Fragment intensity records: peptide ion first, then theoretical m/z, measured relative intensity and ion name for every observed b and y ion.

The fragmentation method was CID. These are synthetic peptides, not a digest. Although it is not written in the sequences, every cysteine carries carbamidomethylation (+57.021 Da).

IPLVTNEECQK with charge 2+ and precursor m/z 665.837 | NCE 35
[211.144,10] (b2)
[275.171,2] (y2)
[324.228,7] (b3)
[347.147,1] (y5^2+)
[423.297,8] (b4)
[435.202,9] (y3)
[454.693,4] (y7^2+)
[504.227,2] (y8^2+)
[524.344,5] (b5)
[564.245,10] (y4)
[609.295,100] (y10^2+)
[638.387,11] (b6)
[693.287,4] (y5)
[767.430,7] (b7)
[807.330,11] (y6)
[896.472,6] (b8)
[908.378,60] (y7)
[1007.446,30] (y8)
[1056.503,5] (b9)
[1120.530,16] (y9)
[1184.562,6] (b10)
[1217.583,4] (y10)

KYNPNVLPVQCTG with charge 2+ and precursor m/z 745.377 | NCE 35
[292.166,1] (b2)
[337.118,3] (y3)
[406.208,5] (b3)
[415.232,1] (b7^2+)
[465.176,5] (y4)
[503.261,1] (b4)
[513.293,1] (b9^2+)
[564.245,1] (y5)
[577.322,2] (b10^2+)
[617.304,2] (b5)
[657.337,14] (b11^2+)
[661.297,95] (y6)
[707.861,17] (b12^2+)
[716.373,62] (b6)
[774.381,66] (y7)
[829.457,100] (b7)
[873.450,2] (y8)
[926.509,1] (b8)
[987.493,1] (y9)
[1025.578,11] (b9)
[1084.546,12] (y10)
[1153.636,11] (b10)
[1198.589,2] (y11)
[1313.667,1] (b11)
[1361.652,1] (y12)

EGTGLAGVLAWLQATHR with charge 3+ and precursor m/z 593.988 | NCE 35
[175.119,1] (y1)
[187.071,1] (b2)
[207.116,1] (y3^2+)
[288.119,1] (b3)
[306.664,1] (y5^2+)
[312.178,1] (y2)
[345.140,1] (b4)
[363.206,1] (y6^2+)
[413.226,2] (y3)
[456.246,1] (y7^2+)
[458.225,1] (b5)
[484.263,1] (y4)
[491.764,1] (y8^2+)
[529.262,1] (b6)
[548.307,3] (y9^2+)
[597.841,1] (y10^2+)
[612.321,1] (y5)
[626.352,60] (y11^2+)
[661.870,100] (y12^2+)
[685.352,1] (b8)
[718.412,8] (y13^2+)
[725.405,1] (y6)
[746.923,7] (y14^2+)
[797.447,2] (y15^2+)
[798.436,1] (b9)
[803.423,1] (b16^2+)
[825.957,1] (y16^2+)
[869.473,1] (b10)
[911.485,1] (y7)
[982.522,1] (y8)
[1055.552,1] (b11)
[1095.606,1] (y9)

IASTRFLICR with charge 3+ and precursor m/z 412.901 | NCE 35
[168.078,1] (y2^2+)
[175.119,1] (y1)
[185.128,8] (b2)
[224.620,1] (y3^2+)
[265.158,1] (b5^2+)
[272.160,1] (b3)
[281.163,1] (y4^2+)
[335.150,2] (y2)
[338.692,1] (b6^2+)
[354.697,1] (y5^2+)
[373.208,1] (b4)
[395.235,3] (b7^2+)
[432.747,3] (y6^2+)
[448.234,3] (y3)
[451.777,1] (b8^2+)
[483.271,2] (y7^2+)
[526.787,100] (y8^2+)
[529.309,1] (b5)
[531.792,1] (b9^2+)
[561.318,1] (y4)
[562.306,38] (y9^2+)
[676.378,1] (b6)
[708.386,1] (y5)
[789.462,1] (b7)
[864.487,1] (y6)